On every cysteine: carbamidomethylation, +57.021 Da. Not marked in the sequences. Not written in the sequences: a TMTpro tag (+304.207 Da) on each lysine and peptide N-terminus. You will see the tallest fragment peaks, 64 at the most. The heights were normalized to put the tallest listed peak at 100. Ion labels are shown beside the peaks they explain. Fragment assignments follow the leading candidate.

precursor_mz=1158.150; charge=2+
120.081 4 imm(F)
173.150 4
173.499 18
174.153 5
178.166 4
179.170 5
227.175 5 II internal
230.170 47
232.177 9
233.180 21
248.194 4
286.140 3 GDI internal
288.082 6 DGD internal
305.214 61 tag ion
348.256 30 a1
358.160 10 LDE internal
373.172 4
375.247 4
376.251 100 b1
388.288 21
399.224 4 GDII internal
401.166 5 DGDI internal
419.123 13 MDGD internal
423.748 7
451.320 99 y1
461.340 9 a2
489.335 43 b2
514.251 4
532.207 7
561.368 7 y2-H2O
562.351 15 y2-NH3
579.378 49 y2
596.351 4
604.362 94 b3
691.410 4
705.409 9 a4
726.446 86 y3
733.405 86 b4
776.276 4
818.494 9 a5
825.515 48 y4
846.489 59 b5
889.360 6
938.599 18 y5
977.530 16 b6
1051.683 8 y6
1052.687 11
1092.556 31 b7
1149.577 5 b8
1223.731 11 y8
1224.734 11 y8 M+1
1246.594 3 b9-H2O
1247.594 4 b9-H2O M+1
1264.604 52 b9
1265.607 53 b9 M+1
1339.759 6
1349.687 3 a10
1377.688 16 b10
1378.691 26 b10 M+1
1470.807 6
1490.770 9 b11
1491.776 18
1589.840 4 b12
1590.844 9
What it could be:
1. ALDELMDGDIIVFQK (0.90)
Mods: only the fixed ones | Chemical formula: C92[13C]14H173N19[15N]4O31S | Calculated monoisotopic mass: 2314.2740 Da | Explained intensity: 83% | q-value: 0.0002 | Protein match: Ubiquitin carboxyl-terminal hydrolase 7 (Usp7, Q4VSI4) | Taxon: Rattus norvegicus

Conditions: Species: Rattus norvegicus. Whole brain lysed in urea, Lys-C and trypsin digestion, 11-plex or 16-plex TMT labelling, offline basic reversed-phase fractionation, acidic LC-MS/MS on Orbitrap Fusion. Recorded for this sample: material: whole brain. The enzyme used for digestion was trypsin. Peptides were fragmented with HCD and the spectra were recorded on Orbitrap Fusion.